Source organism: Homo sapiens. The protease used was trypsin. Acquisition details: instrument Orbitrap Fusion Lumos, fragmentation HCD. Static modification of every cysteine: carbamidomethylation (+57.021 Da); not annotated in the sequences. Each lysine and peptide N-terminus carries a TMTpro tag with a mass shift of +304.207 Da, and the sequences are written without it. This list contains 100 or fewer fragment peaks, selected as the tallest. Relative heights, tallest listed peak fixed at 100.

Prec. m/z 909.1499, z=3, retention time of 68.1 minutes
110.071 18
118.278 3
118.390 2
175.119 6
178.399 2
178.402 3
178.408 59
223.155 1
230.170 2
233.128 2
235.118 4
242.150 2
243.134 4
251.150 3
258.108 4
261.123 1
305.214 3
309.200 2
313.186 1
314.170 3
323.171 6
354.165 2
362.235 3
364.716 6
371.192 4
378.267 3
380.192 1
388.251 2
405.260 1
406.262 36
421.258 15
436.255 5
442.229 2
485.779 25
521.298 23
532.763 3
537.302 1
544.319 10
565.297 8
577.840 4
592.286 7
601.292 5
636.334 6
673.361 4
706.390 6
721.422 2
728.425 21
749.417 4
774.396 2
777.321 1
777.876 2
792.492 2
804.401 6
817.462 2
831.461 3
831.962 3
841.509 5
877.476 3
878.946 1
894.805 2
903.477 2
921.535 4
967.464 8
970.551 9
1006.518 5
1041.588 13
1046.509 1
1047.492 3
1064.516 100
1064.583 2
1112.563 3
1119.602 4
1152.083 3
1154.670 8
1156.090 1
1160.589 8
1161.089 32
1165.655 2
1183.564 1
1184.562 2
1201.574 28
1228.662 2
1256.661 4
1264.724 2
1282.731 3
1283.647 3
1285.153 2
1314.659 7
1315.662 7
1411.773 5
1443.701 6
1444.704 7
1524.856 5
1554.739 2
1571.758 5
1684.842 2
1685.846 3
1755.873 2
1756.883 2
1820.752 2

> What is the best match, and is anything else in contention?
TPPQLEALQELHPYMEGAQLR (0.99)

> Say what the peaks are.
110.071 imm(H), 175.119 y1+, 223.155 internal LH-CO, 233.128 internal PY-CO, 235.118 internal HP, 242.150 internal QL, 243.134 internal LE, 251.150 internal LH, 258.108 internal QE, 261.123 internal PY, 305.214 cleaved tag, 313.186 internal ALQ, 314.170 internal LEA, 323.171 internal PPQ, 371.192 internal QLE, 378.267 a1+, 380.192 internal ELH, 406.262 b1+, 436.255 internal PPQL, 442.229 internal QLEA, 532.763 y9++, 544.319 y5+, 565.297 internal PPQLE, 592.286 y10-H2O++, 601.292 y10++, 636.334 internal PPQLEA, 673.361 y6+, 728.425 b4+, 777.876 y13-NH3++, 804.401 y7+, 831.461 b12++, 831.962 b12++ M+1, 841.509 b5+, 903.477 p-NH3+++, 967.464 y8+, 970.551 b6+, 1041.588 b7+, 1046.509 y9-H2O+, 1047.492 y9-NH3+, 1064.516 y9+, 1152.083 y20-NH3++, 1154.670 b8+, 1160.589 y20++, 1183.564 y10-H2O+, 1184.562 y10-H2O+ M+1, 1201.574 y10+, 1264.724 b9-H2O+, 1282.731 b9+, 1314.659 y11+, 1315.662 y11+ M+1, 1411.773 b10+, 1443.701 y12+, 1444.704 y12+ M+1, 1524.856 b11+, 1554.739 y13-NH3+, 1571.758 y13+, 1684.842 y14+, 1685.846 y14+ M+1, 1755.873 y15+, 1756.883 y15+ M+1

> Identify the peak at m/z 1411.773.
The ion at m/z 1411.773 is b10+, corresponding to the first 10 residues (TPPQLEALQE), charge 1+.